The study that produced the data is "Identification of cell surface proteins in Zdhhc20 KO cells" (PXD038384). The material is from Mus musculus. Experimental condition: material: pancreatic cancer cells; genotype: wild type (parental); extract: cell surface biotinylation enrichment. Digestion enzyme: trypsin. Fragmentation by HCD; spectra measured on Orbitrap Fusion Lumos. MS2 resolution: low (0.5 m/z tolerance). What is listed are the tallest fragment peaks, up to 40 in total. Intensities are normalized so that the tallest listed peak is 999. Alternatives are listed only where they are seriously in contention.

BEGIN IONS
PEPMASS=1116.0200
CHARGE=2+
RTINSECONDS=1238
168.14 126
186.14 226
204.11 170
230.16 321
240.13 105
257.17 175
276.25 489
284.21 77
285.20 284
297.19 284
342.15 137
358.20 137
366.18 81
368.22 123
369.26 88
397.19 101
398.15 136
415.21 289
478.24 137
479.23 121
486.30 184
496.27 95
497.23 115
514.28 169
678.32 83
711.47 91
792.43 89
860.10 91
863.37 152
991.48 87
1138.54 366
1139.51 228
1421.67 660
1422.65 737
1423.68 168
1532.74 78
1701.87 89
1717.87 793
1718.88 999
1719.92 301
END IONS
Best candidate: TQQGVPAQPADFQANAESDTR - confident
Chemical formula: C92H143N29O36
Theoretical neutral mass: 2230.0251 Da
Matched intensity: 73%
Backbone bonds with an ion: 11 of 20
Protein match: Receptor-type tyrosine-protein phosphatase F (Ptprf, A2A8L5)
Residues: 507-527
Protein's organism: Mus musculus
Order not fixed by the main ion series: T1-Q2, P6-Q8, P9-D11, A14-N15, A16-E17, S18-D19, T20-R21
Peak annotations:
m/z 276.25: y2
m/z 478.24: y4
m/z 678.32: y6
m/z 863.37: y8
m/z 991.48: y9
m/z 1138.54: y10
m/z 1421.67: y13
m/z 711.47: y13(2+)
m/z 1717.87: y16
m/z 230.16: b2
m/z 358.20: b3
m/z 415.21: b4
m/z 514.28: b5
m/z 1532.74: y14-NH3
m/z 397.19: b4-H2O
m/z 398.15: b4-NH3
m/z 496.27: b5-H2O
m/z 497.23: b5-NH3
m/z 1422.65: b14-NH3
m/z 486.30: a5
m/z 792.43: b8-H2O or y7
m/z 1139.51: y10 isotope
m/z 1423.68: b14-NH3 isotope
m/z 1718.88: y16 isotope